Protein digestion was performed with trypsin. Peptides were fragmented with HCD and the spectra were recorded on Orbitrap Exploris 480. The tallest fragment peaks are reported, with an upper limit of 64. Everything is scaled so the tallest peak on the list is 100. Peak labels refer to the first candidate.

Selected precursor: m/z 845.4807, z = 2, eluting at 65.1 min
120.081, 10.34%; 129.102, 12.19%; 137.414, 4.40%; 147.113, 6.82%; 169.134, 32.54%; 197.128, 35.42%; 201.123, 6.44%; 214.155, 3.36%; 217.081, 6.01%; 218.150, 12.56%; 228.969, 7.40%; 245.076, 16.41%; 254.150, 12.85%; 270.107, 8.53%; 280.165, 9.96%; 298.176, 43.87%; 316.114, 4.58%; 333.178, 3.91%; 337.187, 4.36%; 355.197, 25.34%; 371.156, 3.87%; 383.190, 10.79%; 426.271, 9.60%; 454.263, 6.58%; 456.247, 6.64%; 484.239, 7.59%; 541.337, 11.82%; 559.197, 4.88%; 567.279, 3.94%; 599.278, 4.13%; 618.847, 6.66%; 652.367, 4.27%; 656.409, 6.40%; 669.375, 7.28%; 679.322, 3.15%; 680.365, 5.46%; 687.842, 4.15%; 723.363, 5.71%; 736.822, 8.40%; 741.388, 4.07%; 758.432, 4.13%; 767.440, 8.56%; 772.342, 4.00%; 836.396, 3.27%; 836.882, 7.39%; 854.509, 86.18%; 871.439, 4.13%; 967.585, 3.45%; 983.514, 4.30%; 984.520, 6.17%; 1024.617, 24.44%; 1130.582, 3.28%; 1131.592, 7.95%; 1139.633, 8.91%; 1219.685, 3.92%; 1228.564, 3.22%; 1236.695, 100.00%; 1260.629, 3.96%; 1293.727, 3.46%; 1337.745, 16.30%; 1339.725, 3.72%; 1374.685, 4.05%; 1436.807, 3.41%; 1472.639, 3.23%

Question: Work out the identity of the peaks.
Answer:
- a2, 129.102
- internal VP-CO, 169.134
- internal VP, 197.128
- internal VT, 201.123
- b3, 254.150
- internal PDG, 270.107
- internal PVT-H2O, 280.165
- internal PVT, 298.176
- internal TPDG, 371.156
- internal PDGI, 383.190
- a5, 426.271
- b5, 454.263
- y5-H2O, 541.337
- internal PVTPDG, 567.279
- y12^2, 618.847
- y6, 656.409
- y13^2, 669.375
- b8, 723.363
- y15-H2O^2, 758.432
- y15^2, 767.440
- y8, 854.509
- y9, 967.585
- y10, 1024.617
- b12, 1131.592
- y11, 1139.633
- y12-NH3, 1219.685
- y12, 1236.695
- y13, 1337.745
- y14, 1436.807

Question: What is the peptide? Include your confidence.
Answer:
#1 GVPVTPDGIPTPALLSR | very high, 99%

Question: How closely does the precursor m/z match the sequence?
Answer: The m/z calculates to 845.4803, so the error is +0.4 ppm.